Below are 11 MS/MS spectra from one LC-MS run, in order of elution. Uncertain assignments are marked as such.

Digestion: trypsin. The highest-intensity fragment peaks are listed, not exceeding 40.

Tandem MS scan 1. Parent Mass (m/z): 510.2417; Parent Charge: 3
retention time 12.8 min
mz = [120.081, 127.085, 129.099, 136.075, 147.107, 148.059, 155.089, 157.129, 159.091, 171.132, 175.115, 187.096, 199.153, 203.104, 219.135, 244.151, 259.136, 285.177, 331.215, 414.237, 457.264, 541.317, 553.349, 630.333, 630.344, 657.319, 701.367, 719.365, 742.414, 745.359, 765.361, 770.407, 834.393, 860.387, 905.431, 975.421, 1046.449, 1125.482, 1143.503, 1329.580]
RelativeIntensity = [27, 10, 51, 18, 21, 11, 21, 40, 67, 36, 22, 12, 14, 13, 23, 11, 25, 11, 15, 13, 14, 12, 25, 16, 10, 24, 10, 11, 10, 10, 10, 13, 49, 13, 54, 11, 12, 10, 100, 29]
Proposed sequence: VVWPADDDSPDRR at M+1
Chance of being right: 90%
Alternatives: n/a
Backbone bonds with an ion: 7 of 12 | Measured neutral mass: 1527.703 Da (M+1 peak)
Peak labels: 1143.50 = y10, 159.09 = imm W, 1329.58 = y11, 630.33 = y5, 860.39 = y7, 1046.45 = y9, 975.42 = y8, 765.36 = b7-18, 1125.48 = y10-18, 745.36 = y6

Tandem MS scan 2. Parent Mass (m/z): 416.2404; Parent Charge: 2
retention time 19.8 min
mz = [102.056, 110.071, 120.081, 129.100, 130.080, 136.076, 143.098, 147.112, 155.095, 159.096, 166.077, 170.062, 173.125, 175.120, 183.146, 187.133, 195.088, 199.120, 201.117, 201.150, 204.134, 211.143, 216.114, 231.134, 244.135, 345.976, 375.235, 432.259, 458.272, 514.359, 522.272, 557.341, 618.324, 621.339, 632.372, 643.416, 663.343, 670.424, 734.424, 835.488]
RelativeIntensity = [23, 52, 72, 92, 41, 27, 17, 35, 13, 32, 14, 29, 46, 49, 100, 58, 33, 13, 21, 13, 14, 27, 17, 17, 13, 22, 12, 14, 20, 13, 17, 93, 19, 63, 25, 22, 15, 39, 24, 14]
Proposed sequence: PIVM[+15.9949]VTR
Chance of being right: 99%
Alternatives: n/a
Backbone bonds with an ion: 5 of 6 | Measured neutral mass: 830.466 Da
Peak labels: 557.34 = y5-64, 621.34 = y5, 175.12 = y1, 670.42 = y6-64, 211.14 = b2, 734.42 = y6, 458.27 = y4-64, 522.27 = y4, 375.24 = y3

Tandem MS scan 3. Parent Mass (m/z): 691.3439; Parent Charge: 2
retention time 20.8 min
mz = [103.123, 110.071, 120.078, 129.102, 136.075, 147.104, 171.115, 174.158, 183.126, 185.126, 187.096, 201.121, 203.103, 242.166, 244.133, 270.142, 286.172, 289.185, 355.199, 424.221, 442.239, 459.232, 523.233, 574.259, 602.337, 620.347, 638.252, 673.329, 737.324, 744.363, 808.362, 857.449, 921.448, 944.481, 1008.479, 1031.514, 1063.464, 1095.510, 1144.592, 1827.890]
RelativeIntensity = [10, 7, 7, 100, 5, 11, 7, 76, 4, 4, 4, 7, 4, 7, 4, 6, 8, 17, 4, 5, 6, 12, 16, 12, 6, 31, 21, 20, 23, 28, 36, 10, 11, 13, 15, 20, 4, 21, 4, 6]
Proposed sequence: TALSSLAVDGGM[+15.9949]SR at M+1
Chance of being right: 99%
Alternatives: n/a
Backbone bonds with an ion: 7 of 13 | Measured neutral mass: 1380.673 Da (M+1 peak)
Peak labels: 808.36 = y8, 744.36 = y8-64, 737.32 = y7, 638.25 = y6, 1095.51 = y11, 1031.51 = y11-64, 673.33 = y7-64, 523.23 = y5, 1008.48 = y10, 944.48 = y10-64, 574.26 = y6-64, 459.23 = y5-64, 921.45 = y9, 857.45 = y9-64, 286.17 = b3, 355.20 = b4-18, 1144.59 = y12-64

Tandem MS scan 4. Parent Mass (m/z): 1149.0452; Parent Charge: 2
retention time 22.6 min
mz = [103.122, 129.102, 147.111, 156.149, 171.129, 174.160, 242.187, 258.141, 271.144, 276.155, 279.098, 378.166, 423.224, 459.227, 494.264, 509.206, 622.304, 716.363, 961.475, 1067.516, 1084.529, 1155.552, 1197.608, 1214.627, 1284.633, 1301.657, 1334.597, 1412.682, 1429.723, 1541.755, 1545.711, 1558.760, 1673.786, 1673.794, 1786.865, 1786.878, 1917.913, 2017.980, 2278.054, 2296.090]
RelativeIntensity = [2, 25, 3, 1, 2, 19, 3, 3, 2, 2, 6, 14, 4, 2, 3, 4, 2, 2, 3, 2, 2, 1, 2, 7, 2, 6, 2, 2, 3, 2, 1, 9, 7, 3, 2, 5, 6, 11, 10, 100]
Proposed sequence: YDVMIDEQSPRPNQQAFEK at M+2
Chance of being right: 99%
Alternatives: n/a
Backbone bonds with an ion: 13 of 18 | Measured neutral mass: 2296.076 Da (M+2 peak)
Peak labels: 129.10 = y1-18, 378.17 = b3, 1558.76 = y13, 1214.63 = y10, 1917.91 = y16, 1301.66 = y11, 279.10 = b2, 1786.88 = y15, 509.21 = b4, 423.22 = y3, 1429.72 = y12, 147.11 = y1, 494.26 = y4, 961.48 = y8, 258.14 = y2-18, 276.16 = y2, 1334.60 = b11, 1284.63 = y11-17, 1197.61 = y10-17, 1412.68 = y12-17, 459.23 = internal DVMI, 1541.76 = y13-17, 1545.71 = b13

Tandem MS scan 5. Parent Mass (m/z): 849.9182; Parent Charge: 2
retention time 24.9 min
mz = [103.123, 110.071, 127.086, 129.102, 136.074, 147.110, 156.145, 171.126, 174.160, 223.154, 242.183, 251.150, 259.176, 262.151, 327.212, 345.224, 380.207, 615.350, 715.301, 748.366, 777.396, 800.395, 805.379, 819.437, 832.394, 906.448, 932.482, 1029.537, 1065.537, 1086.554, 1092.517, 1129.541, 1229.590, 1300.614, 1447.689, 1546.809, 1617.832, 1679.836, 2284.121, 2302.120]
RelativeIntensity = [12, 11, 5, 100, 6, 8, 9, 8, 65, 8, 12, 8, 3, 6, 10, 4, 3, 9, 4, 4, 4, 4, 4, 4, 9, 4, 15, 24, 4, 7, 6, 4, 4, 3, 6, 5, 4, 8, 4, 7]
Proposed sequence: HLFAHWETLSAEEK at M+1
Chance of being right: 90%
Alternatives: n/a
Backbone bonds with an ion: 6 of 13 | Measured neutral mass: 1697.822 Da (M+1 peak)
Peak labels: 129.10 = y1-18, 110.07 = imm H, 223.15 = a2, 251.15 = b2, 1092.52 = y9, 1447.69 = y12, 1229.59 = y10, 777.40 = y7, 906.45 = y8, 380.21 = b3-18, 1300.61 = y11

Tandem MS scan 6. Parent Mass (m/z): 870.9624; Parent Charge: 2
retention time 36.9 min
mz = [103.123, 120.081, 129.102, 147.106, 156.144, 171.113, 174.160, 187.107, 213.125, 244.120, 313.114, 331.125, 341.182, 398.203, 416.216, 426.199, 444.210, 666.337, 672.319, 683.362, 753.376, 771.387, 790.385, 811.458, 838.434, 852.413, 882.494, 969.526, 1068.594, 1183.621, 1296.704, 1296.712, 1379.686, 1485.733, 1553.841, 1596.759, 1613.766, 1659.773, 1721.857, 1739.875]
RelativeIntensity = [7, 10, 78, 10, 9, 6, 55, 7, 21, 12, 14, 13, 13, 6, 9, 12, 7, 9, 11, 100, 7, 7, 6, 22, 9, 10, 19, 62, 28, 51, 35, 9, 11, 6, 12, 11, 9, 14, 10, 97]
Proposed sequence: ADGSILDVSAKPPAGWR at M+1
Chance of being right: 99%
Alternatives: n/a
Backbone bonds with an ion: 9 of 16 | Measured neutral mass: 1739.910 Da (M+1 peak)
Peak labels: 683.36 = y6, 969.53 = y9, 1183.62 = y11, 1296.70 = y12, 1068.59 = y10, 811.46 = y7, 882.49 = y8, 313.11 = b4-18, 331.13 = b4, 426.20 = b5-18, 1553.84 = y15, 672.32 = b7, 666.34 = y6-17, 416.22 = a5, 753.38 = b8-18, 187.11 = internal VS, 771.39 = b8, 444.21 = b5

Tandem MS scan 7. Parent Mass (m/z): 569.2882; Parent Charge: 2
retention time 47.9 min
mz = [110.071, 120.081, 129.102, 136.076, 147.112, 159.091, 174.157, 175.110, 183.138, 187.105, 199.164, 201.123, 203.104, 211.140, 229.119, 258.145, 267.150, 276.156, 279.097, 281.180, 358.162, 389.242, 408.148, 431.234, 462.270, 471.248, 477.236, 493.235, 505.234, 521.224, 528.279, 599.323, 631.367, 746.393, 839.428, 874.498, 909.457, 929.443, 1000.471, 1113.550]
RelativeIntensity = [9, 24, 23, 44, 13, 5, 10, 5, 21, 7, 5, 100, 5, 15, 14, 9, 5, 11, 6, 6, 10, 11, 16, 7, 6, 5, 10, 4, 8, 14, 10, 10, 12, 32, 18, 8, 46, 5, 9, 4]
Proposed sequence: DLYDELIEK
Chance of being right: 99%
Alternatives: n/a
Backbone bonds with an ion: 6 of 8 | Measured neutral mass: 1136.562 Da
Peak labels: 201.12 = a2, 909.46 = y7, 136.08 = imm Y, 746.39 = y6, 129.10 = y1-18, 521.22 = internal LYDE, 229.12 = b2, 147.11 = y1, 631.37 = y5, 389.24 = y3, 276.16 = y2, 358.16 = internal DEL, 258.15 = y2-18, 279.10 = internal YD, 471.25 = internal DELI

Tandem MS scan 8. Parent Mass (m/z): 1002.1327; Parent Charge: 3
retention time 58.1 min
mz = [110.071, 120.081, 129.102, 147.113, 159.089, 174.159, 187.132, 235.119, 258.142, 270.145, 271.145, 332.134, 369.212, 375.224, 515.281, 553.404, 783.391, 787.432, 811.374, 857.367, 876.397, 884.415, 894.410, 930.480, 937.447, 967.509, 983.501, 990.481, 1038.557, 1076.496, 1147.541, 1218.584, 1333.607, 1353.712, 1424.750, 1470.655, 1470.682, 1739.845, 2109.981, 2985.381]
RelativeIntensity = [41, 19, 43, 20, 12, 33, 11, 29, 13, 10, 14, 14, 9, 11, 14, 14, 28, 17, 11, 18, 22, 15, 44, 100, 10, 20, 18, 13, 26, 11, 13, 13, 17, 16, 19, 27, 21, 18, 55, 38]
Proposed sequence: HPDSASWLPGTDGLVHDAAFYEFDVEK at M+1
Chance of being right: 90%
Alternatives: n/a
Backbone bonds with an ion: 10 of 26 | Measured neutral mass: 3003.376 Da (M+1 peak)
Peak labels: 2109.98 = y19, 894.41 = b8, 129.10 = y1-18, 110.07 = imm H, 235.12 = b2, 1470.66 = y12, 876.40 = b8-18, 147.11 = y1, 120.08 = imm F, 1739.85 = y15, 1333.61 = y11, 884.42 = b17-18^2+, 332.13 = b3-18, 1218.58 = y10, 258.14 = y2-18, 1147.54 = y9, 1076.50 = y8, 375.22 = y3, 369.21 = internal LPGT

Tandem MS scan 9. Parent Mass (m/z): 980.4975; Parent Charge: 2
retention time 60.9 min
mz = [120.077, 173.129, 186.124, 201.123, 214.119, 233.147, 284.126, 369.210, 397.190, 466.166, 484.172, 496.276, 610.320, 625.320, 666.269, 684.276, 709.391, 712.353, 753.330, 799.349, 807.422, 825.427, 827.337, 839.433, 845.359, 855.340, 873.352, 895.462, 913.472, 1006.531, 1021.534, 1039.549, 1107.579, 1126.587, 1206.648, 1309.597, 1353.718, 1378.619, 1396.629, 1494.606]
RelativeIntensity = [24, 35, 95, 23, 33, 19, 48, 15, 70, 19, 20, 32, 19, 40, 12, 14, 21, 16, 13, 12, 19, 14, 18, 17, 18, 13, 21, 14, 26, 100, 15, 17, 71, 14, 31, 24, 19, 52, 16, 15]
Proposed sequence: LSFEEFVTPGTNSVLYR at M+1
Chance of being right: 90%
Alternatives: n/a
Backbone bonds with an ion: 5 of 16 | Measured neutral mass: 1958.980 Da (M+1 peak)
Peak labels: 1006.53 = y9, 1107.58 = y10, 173.13 = a2, 1206.65 = y11, 201.12 = b2, 1353.72 = y12

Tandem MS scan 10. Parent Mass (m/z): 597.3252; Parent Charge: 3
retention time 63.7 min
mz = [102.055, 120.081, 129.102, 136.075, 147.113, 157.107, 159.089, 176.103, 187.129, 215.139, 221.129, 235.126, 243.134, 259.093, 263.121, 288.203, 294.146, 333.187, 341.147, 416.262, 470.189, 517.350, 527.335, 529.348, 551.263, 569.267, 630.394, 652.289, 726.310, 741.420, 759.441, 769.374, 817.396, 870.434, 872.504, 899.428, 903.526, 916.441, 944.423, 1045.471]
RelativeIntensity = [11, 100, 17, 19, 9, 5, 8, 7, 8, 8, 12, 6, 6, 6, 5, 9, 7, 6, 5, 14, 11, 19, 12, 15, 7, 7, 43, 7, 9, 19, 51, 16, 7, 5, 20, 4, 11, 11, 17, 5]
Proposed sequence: VPENESLFLETLQLR at M+2
Chance of being right: 99%
Alternatives: n/a
Backbone bonds with an ion: 7 of 14 | Measured neutral mass: 1788.954 Da (M+2 peak)
Peak labels: 120.08 = imm F, 759.44 = y6, 630.39 = y5, 741.42 = y6-18, 769.37 = b7, 529.35 = y4, 416.26 = y3, 916.44 = b8, 102.06 = imm E, 470.19 = internal PENE, 288.20 = y2, 215.14 = internal TL, 243.13 = internal LE, 157.11 = y1-18, 341.15 = internal PEN

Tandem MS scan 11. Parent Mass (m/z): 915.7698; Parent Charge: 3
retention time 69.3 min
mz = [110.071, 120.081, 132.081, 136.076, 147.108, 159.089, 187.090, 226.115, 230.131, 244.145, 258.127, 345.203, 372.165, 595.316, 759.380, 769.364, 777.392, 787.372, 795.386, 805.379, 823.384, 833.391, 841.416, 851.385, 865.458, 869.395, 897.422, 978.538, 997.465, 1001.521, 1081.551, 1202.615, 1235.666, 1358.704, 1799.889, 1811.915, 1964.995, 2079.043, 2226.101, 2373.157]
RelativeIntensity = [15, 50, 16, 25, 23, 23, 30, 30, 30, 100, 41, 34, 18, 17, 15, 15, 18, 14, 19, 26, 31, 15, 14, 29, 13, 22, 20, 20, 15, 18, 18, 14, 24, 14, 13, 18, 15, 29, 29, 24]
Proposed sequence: AWNFM[+15.9949]NFQSETHSAVLMEFITPK at M+1
Chance of being right: 80%
Alternatives: n/a
Measured neutral mass: 2744.288 Da (M+1 peak)
Peak labels: 120.08 = imm F, 258.13 = b2, 230.13 = a2, 2079.04 = y18, 2226.10 = y19, 2373.16 = y20, 1235.67 = y11, 159.09 = imm W, 978.54 = y8, 372.17 = b3, 110.07 = imm H, 1965.00 = y17, 865.46 = y7, 1799.89 = y16-18